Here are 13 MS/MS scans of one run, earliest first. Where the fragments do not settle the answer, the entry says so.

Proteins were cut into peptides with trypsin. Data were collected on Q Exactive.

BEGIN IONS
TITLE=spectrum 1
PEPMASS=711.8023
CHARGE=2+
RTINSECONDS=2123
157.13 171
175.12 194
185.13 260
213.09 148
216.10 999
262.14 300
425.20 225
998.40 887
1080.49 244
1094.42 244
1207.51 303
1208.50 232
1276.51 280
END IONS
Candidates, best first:
* SQIENTTSDYDK plus a sodium ion in place of a proton (+21.982 Da), site not determined [0.40]
Identified fragments: 262.14 = y2, 425.20 = y3, 1094.42 = y9, 1207.51 = y10, 216.10 = b2, 998.40 = b9

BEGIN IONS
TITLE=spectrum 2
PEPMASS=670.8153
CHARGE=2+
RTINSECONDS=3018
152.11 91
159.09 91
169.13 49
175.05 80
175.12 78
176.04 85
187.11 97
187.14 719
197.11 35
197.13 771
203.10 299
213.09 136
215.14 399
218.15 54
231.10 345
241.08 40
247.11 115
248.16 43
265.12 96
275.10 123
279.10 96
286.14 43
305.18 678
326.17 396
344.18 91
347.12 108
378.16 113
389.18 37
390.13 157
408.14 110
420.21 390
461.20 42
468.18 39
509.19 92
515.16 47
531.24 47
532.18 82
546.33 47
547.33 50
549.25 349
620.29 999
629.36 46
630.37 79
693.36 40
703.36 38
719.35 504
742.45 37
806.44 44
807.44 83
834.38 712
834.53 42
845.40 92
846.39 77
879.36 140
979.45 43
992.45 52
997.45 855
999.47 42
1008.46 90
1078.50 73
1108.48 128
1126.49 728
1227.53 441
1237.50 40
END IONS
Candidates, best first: unassigned

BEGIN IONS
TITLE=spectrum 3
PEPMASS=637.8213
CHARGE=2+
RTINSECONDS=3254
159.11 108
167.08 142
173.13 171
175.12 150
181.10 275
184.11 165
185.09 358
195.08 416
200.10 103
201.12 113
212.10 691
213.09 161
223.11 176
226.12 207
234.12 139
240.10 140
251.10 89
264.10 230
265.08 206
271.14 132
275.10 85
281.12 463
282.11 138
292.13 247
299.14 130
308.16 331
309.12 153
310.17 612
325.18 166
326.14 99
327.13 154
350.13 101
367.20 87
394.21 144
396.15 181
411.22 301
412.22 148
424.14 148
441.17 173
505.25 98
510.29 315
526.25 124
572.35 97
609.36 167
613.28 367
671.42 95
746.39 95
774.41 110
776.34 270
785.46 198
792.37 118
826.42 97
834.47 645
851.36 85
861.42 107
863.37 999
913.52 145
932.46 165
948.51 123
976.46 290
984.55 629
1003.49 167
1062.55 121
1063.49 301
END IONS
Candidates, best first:
* AAQAADQIAQMR selected as M+1 [0.90]
Identified fragments: 175.12 = y1, 505.25 = y4, 746.39 = y6, 861.42 = y7, 932.46 = y8, 1003.49 = y9, 271.14 = b3

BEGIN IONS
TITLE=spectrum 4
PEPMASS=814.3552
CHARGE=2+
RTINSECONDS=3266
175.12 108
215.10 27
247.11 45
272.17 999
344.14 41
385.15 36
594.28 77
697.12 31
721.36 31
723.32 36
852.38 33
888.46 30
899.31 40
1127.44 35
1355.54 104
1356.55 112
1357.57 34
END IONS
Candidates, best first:
* VDEIHEEC(cam)DLDPR selected as M+1 [0.99]
Identified fragments: 175.12 = y1, 272.17 = y2, 215.10 = b2, 344.14 = b3, 594.28 = b5, 723.32 = b6, 852.38 = b7, 1127.44 = b9, 1355.54 = b11, 1356.55 = b11 13C

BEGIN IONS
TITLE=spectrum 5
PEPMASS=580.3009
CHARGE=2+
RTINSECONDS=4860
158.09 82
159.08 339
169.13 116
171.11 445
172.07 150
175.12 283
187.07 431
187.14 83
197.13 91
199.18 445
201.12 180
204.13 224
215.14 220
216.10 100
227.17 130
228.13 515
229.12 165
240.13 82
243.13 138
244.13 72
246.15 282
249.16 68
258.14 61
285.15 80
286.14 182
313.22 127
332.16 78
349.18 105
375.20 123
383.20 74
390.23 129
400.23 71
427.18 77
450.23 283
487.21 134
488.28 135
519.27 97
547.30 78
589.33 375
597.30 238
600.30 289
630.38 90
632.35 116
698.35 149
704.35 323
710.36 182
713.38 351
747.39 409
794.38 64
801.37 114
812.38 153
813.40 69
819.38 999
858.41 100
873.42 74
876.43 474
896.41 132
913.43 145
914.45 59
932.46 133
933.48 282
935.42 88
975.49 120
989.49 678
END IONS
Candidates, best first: unknown

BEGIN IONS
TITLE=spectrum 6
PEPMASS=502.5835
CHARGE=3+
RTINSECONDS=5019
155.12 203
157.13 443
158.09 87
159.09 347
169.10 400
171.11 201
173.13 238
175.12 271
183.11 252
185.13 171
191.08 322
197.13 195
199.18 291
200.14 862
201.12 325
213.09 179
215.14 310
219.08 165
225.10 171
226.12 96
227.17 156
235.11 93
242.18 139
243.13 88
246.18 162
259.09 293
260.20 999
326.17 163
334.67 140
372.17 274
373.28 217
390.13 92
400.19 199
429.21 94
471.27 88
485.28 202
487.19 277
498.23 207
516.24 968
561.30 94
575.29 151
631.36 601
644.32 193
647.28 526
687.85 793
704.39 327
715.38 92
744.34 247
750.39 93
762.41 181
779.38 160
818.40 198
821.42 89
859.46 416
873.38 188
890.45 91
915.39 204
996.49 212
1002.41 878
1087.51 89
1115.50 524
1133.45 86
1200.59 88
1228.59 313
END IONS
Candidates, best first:
* MSE(me)RD(me)PMEEIIK [0.40]
* MSER(me)D(me)PMEEIIK [0.30]
* MSE(me)R(me)DPMEEIIK [0.20]
The fragments leave the site open.
Identified fragments (top candidate): 260.20 = y2, 373.28 = y3, 631.36 = y5, 762.41 = y6, 859.46 = y7, 644.32 = y10++, 687.85 = y11++, 219.08 = b2, 647.28 = b5, 744.34 = b6, 1133.45 = b9, 242.18 = y2-H2O, 191.08 = a2, 372.17 = internal EEI, 390.13 = internal MEE, 429.21 = internal E(me)RD(me), 487.19 = internal D(me)PME, 516.24 = internal SE(me)RD(me)

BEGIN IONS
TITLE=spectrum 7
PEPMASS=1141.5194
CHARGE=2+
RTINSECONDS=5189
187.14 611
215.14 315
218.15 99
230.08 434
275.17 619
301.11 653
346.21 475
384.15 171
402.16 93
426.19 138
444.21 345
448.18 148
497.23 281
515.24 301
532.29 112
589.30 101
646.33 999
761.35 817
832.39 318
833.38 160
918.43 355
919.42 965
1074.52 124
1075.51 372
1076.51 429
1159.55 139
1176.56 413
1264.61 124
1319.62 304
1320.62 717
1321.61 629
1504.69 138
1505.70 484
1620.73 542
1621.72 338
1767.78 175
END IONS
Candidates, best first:
* TLNDAFDGQGSTGVSAN(deam)GGWAGAK [0.99]
Identified fragments: 218.15 = y2, 275.17 = y3, 346.21 = y4, 532.29 = y5, 589.30 = y6, 646.33 = y7, 761.35 = y8, 832.39 = y9, 919.42 = y10, 1075.51 = y12, 1176.56 = y13, 1320.62 = y15, 1505.70 = y17, 1620.73 = y18, 1767.78 = y19, 215.14 = b2, 444.21 = b4, 515.24 = b5, 426.19 = b4-H2O, 497.23 = b5-H2O, 187.14 = a2, 230.08 = internal ND, 301.11 = internal NDA, 448.18 = internal NDAF

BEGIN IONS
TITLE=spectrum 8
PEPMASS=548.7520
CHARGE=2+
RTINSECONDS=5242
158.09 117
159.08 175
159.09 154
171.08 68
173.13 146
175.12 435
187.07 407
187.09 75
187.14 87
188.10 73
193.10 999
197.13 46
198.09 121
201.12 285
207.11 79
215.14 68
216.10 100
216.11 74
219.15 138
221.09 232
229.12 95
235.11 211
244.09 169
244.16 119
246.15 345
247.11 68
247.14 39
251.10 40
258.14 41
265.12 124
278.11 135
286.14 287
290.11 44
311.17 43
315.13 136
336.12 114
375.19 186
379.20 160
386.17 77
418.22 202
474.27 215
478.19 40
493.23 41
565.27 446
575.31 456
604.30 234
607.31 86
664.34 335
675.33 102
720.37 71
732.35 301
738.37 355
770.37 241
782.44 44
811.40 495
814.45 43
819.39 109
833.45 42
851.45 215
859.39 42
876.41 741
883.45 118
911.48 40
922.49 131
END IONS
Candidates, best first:
* GYGSGAWGWR [0.99]
Identified fragments: 175.12 = y1, 418.22 = y3, 604.30 = y4, 675.33 = y5, 732.35 = y6, 819.39 = y7, 876.41 = y8, 221.09 = b2, 278.11 = b3, 158.09 = y1-NH3, 193.10 = a2, 198.09 = internal SGA-H2O, 216.10 = internal SGA, 159.09 = Imm-W

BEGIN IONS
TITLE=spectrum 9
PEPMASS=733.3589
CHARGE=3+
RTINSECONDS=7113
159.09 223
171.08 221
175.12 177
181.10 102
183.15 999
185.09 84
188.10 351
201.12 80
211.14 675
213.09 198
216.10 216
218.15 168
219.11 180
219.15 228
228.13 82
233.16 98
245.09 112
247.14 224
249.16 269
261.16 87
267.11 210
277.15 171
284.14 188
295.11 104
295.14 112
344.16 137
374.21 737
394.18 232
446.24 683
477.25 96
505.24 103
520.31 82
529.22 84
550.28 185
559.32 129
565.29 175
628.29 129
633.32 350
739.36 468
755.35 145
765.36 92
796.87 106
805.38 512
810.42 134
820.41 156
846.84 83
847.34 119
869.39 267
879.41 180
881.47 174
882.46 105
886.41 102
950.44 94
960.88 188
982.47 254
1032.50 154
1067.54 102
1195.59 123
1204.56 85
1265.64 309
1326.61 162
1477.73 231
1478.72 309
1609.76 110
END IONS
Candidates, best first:
* N(deam)VPIYMPDPTWANHLPMAK selected as M+2 [0.85]
Identified fragments: 218.15 = y2, 446.24 = y4, 559.32 = y5, 810.42 = y7, 881.47 = y8, 1067.54 = y9, 1265.64 = y11, 633.32 = y11++, 1477.73 = y13, 739.36 = y13++, 886.41 = y15++, 201.12 = y2-NH3, 982.47 = y17-H2O++, 1032.50 = y18-NH3++, 374.21 = internal PIY, 505.24 = internal PIYM, 159.09 = Imm-W, 1478.72 = y13 13C

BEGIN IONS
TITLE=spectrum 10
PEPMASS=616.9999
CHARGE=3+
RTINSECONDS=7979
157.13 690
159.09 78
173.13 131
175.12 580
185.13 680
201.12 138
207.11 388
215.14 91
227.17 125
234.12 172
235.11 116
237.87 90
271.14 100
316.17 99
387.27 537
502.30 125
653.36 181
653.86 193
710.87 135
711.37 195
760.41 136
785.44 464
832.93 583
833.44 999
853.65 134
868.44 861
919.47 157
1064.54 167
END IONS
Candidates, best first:
* IAMLDLAVSQPSVDVLR and a sodium ion in place of a proton (+21.982 Da), position not fixed by the fragments [0.90]
Identified fragments: 175.12 = y1, 387.27 = y3, 502.30 = y4, 785.44 = y7, 710.87 = y13++, 832.93 = y15++, 868.44 = y16++, 185.13 = b2, 316.17 = b3, 1064.54 = b10, 157.13 = a2, 711.37 = y13++ 13C

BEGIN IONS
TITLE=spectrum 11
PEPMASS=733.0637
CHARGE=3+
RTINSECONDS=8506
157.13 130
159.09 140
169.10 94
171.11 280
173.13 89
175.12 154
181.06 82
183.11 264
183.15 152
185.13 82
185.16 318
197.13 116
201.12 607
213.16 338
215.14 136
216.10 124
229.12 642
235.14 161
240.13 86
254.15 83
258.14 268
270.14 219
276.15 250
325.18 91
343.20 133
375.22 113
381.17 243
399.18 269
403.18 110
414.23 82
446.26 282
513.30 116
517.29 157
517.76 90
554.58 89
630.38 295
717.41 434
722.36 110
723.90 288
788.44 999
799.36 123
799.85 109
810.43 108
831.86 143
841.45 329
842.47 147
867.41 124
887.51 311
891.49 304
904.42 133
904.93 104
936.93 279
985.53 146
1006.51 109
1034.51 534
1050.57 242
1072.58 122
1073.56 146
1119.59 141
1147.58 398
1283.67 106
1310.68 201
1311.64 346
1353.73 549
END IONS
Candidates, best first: no reliable match

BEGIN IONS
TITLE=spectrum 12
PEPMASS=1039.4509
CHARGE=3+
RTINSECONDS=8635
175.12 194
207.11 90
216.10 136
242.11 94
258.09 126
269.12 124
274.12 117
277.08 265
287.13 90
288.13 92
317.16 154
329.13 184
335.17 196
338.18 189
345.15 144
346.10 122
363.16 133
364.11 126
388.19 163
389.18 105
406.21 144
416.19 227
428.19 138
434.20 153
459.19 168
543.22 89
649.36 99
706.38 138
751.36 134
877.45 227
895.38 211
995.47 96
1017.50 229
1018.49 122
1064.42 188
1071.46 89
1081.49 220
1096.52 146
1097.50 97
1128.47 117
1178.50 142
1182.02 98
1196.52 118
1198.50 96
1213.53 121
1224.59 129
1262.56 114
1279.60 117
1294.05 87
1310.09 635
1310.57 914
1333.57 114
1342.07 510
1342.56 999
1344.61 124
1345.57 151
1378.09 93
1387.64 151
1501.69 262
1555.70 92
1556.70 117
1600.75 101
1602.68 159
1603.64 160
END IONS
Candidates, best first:
* AGSFAPC(cam)AVDEALADFEFDGM(ox)GNGPTLYR plus a sodium ion in place of a proton (+21.982 Da), site not determined [0.90]
Identified fragments: 175.12 = y1, 338.18 = y2, 649.36 = y5, 706.38 = y6, 877.45 = y8, 1081.49 = y10, 1196.52 = y11, 1128.47 = y20++, 1213.53 = y22++, 1342.07 = y24++, 216.10 = b3, 363.16 = b4, 434.20 = b5, 1017.50 = y10-CH4SO, 1178.50 = y11-H2O, 1279.60 = y12-CH4SO, 1555.70 = y14-CH4SO, 1602.68 = y14-NH3, 1333.57 = y24-NH3++, 345.15 = b4-H2O, 416.19 = b5-H2O, 335.17 = a4, 406.21 = a5, 269.12 = internal NGP, 329.13 = internal APC(cam), 428.19 = internal PC(cam)AV, 1342.56 = y24++ 13C, 1556.70 = y14-CH4SO 13C

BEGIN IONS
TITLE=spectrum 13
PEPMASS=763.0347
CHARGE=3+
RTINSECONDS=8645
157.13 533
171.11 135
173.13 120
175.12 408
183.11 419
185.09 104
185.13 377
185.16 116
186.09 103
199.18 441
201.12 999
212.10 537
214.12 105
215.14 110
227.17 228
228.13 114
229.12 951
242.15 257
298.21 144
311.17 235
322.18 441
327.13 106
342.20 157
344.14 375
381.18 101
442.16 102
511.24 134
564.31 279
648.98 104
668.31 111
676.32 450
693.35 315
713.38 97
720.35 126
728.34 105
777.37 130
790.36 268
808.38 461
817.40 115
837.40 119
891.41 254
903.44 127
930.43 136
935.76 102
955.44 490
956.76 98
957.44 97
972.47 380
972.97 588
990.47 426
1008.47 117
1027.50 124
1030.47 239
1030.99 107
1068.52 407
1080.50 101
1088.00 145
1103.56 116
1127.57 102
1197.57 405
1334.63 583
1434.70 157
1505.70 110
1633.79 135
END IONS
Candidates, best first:
* LDDPNVEAVHEIFDELEFR [0.99]
Identified fragments: 175.12 = y1, 322.18 = y2, 564.31 = y4, 693.35 = y5, 808.38 = y6, 955.44 = y7, 1068.52 = y8, 1197.57 = y9, 1334.63 = y10, 1633.79 = y13, 817.40 = y13++, 972.47 = y16++, 229.12 = b2, 344.14 = b3, 676.32 = y5-NH3, 790.36 = y6-H2O, 201.12 = a2, 171.11 = internal AV, 212.10 = internal PN, 214.12 = internal NV, 311.17 = internal PNV, 327.13 = internal DPN, 511.24 = internal PNVEA, 972.97 = y16++ 13C